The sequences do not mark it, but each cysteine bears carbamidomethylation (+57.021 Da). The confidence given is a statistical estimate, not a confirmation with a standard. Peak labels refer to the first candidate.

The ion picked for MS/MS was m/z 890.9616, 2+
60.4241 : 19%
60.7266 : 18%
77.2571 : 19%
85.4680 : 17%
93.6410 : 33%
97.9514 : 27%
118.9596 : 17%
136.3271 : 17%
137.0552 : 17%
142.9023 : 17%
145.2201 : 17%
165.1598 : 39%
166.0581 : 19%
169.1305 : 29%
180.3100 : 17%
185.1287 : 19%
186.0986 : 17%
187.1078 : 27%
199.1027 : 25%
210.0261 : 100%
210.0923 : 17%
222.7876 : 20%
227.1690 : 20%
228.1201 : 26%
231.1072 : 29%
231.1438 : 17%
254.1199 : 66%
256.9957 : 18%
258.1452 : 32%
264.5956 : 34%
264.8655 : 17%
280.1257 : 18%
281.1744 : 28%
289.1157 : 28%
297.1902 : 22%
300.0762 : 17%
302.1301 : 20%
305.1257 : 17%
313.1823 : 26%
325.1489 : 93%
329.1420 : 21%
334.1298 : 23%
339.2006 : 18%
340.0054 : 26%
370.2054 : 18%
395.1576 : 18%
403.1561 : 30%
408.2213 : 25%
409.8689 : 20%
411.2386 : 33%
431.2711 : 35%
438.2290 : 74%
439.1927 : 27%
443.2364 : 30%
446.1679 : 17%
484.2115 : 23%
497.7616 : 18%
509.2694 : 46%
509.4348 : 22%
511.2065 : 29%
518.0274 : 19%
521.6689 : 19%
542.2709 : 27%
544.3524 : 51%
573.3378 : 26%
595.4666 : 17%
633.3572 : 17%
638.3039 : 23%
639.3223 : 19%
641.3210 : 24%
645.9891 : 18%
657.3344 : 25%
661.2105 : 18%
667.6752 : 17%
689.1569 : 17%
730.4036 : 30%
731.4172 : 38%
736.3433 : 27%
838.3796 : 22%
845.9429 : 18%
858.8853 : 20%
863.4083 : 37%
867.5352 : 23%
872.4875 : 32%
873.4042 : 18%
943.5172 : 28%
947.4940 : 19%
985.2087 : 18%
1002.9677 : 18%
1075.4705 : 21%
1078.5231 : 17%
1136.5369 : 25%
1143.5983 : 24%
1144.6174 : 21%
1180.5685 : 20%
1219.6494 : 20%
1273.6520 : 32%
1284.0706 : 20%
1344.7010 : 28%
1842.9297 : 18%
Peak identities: [(325.1489, "b4"), (431.2711, "y3"), (438.2290, "b5"), (509.2694, "b6"), (544.3524, "y4"), (638.3039, "b7"), (730.4036, "y6"), (838.3796, "b9"), (872.4875, "y8"), (943.5172, "y9"), (1143.5983, "y11")]
Candidate: [Gln->pyro-Glu]-QAAALAEAEAAAGELQKR
Estimated confidence: fairly confident, 90%
Chemical formula: C75H125N23O27
Explained intensity: 18%
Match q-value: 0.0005
Protein: Uncharacterized protein (CHLRE_09g392800v5, A0A2K3DDD5)
Residues: 132-149
Neutral mass: 1779.909 Da
Order not fixed by the main ion series: Q1-A4, A8-E9, G13-E14, Q16-R18

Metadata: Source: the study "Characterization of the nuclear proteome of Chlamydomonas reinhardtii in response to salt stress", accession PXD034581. Biological source: Chlamydomonas reinhardtii. Sample conditions: strain: CC-503 cw92 mt+; material: cells; extract: nuclear proteins; medium: TAP medium; time: 24 h. For digestion, trypsin was used. The instrument used was maXis.